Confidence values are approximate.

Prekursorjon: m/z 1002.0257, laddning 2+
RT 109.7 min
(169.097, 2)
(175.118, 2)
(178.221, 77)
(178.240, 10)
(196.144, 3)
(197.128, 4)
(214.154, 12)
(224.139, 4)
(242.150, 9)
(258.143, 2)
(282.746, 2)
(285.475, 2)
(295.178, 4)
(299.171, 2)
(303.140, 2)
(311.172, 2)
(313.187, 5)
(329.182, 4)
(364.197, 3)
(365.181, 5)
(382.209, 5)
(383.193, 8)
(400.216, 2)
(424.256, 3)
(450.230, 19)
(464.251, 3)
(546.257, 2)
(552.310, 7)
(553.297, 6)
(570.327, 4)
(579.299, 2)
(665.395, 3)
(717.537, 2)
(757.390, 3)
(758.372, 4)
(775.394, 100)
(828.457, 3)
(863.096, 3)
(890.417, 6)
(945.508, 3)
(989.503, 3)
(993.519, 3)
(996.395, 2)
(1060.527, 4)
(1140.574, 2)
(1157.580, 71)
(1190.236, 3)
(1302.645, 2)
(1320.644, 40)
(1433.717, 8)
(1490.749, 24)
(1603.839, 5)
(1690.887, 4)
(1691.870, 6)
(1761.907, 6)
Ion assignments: 175.118 -> y1 +R, 450.230 -> y4 +STS, 775.394 -> y7 +PLD, 890.417 -> y8 +D, 989.503 -> y9 +V, 1060.527 -> y10 +A, 1157.580 -> y11 +P, 579.299 -> y11++, 1320.644 -> y12 +Y, 1433.717 -> y13 +I, 1490.749 -> y14 +G, 1603.839 -> y15 +L, 1761.907 -> y17 +SA, 242.150 -> b2 +QI, 329.182 -> b3 +S, 400.216 -> b4 +A, 570.327 -> b6 +LG, 757.390 -> y7-H2O, 758.372 -> y7-NH3, 1140.574 -> y11-NH3, 1302.645 -> y12-H2O, 224.139 -> b2-H2O, 311.172 -> b3-H2O, 382.209 -> b4-H2O, 383.193 -> b4-NH3, 552.310 -> b6-H2O, 553.297 -> b6-NH3, 665.395 -> b7-H2O, 828.457 -> b8-H2O, 214.154 -> a2, 993.519 -> precursor-NH3++, 169.097 -> internal-PA
Candidate peptides:
1. QISALGIYPAVDPLDSTSR, fair, 75%
2. something else, speculative, 25%
Neutral mass: 2002.037 Da

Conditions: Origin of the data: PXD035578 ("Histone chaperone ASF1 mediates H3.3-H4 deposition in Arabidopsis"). Species sampled: Arabidopsis thaliana. Sample conditions: strain: Col-0; method: IP-MS, 140 min gradient, Orbitrap. The digest was prepared with trypsin. Fragmentation = HCD.